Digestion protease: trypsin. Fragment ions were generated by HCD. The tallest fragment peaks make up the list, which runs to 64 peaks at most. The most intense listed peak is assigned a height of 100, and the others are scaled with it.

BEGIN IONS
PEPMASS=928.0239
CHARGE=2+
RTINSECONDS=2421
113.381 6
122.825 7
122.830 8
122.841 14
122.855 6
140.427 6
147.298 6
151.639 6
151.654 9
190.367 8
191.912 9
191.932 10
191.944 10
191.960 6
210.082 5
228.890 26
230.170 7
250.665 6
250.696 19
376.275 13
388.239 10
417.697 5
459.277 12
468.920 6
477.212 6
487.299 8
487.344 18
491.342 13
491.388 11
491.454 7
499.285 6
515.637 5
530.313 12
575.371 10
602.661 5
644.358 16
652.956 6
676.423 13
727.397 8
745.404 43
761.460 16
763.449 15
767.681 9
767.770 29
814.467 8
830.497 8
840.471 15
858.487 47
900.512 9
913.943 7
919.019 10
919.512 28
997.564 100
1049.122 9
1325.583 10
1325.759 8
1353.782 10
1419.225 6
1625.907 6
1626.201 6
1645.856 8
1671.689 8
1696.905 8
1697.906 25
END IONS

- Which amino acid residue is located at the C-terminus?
  Lysine [K].

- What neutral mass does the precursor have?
  1854.033 Da = 2 × (m/z − 1.00728).

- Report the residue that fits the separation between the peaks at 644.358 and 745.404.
  The interval measures 101.046 and matches threonine (T), residue mass 101.048.

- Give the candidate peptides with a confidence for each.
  {"(+229.16)-SAAANTIPHSTGAAK(+229.16)": 0.99}

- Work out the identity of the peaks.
    230.170 tag ion
  376.275 y1
  388.239 b2
  459.277 b3
  499.285 y8^2
  530.313 b4
  575.371 y4
  644.358 b5
  676.423 y5
  727.397 b6-18
  745.404 b6
  763.449 y6
  830.497 a7
  840.471 b7-18
  858.487 b7
  900.512 y7
  919.019 parent-18^2
  919.512 parent-17^2
  997.564 y8

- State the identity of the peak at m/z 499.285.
  The ion observed at m/z 499.285 is y8^2. It represents the last 8 residues (PHSTGAAK), charge 2+.

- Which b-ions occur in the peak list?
  b2, b3, b4, b5, b6 and b7.

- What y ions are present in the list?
  y1, y4, y5, y6, y7 and y8.

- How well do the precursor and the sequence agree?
  From the calculated m/z, 928.0255, an error of -1.8 ppm follows.